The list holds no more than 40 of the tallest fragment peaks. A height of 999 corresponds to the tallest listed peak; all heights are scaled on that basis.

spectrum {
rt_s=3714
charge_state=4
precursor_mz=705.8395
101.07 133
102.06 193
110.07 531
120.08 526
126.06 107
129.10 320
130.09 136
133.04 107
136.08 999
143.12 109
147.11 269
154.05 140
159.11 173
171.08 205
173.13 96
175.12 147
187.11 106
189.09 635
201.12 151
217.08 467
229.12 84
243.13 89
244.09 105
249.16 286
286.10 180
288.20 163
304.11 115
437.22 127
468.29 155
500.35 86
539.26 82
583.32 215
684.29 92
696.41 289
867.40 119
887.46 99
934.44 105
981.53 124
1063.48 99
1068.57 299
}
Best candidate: SESVGEGHPDKIC[Carbamidomethyl]DQISDAVLDAHLK (probable, 90%)
Modified residues: carbamidomethylation on C13
Elemental formula: C118H190N34O44S
Precursor error: -3.8 ppm
From protein: S-adenosylmethionine synthase isoform type-1 (MAT1A, Q00266)
Protein's organism: Homo sapiens
Neutral mass: 2819.329 Da
Order not fixed by the main ion series: S1-E2, V4-I16, D18-V20, A23-L25
Annotated peaks: 189.09 is a2 | 110.07 is Imm-H | 217.08 is b2 | 129.10 is y1-H2O | 1068.57 is y10 | 696.41 is y6 | 147.11 is y1 | 583.32 is y5 | 102.06 is Imm-E | 286.10 is b3-H2O | 159.11 is internal SV-CO | 468.29 is y4 | 201.12 is internal IS | 130.09 is y1-NH3 | 101.07 is Imm-Q | 981.53 is y9 | 304.11 is b3 | 133.04 is Imm-C(cam) | 187.11 is internal SV | 244.09 is internal DQ | 173.13 is internal IS-CO | 229.12 is internal LD

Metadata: This one is from Homo sapiens. Peptides were fragmented with HCD.